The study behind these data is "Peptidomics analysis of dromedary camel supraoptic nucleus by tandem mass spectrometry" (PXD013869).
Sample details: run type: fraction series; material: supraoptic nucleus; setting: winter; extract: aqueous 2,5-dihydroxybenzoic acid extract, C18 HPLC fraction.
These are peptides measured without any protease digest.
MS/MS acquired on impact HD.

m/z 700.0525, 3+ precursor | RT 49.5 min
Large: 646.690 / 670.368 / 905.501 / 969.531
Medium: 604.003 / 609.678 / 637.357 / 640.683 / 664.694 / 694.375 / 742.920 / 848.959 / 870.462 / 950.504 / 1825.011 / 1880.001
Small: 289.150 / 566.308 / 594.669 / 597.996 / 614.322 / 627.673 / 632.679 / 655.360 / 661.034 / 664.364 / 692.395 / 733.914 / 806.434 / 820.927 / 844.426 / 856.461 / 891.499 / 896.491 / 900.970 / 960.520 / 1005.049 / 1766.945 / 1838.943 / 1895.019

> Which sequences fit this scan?
VVVLARHFGKEFTPDLQAA 0.99

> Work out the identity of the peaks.
289.150 [y3+]; 844.426 [y15++]; 900.970 [y16++]; 950.504 [y17++]; 692.395 [b12++]; 742.920 [b13++]; 848.959 [b15++]; 905.501 [b16++]; 969.531 [b17++]; 1005.049 [b18++]; 733.914 [b13-H2O++]; 896.491 [b16-H2O++]; 960.520 [b17-H2O++]; 694.375 [parent-NH3+++]

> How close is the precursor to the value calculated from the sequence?
With a calculated m/z of 700.0530, the error comes to -0.7 ppm.

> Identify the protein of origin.
Hemoglobin subunit beta (HBB, P68231), residues 112 to 130; the same sequence is also encoded elsewhere (other genes: 1).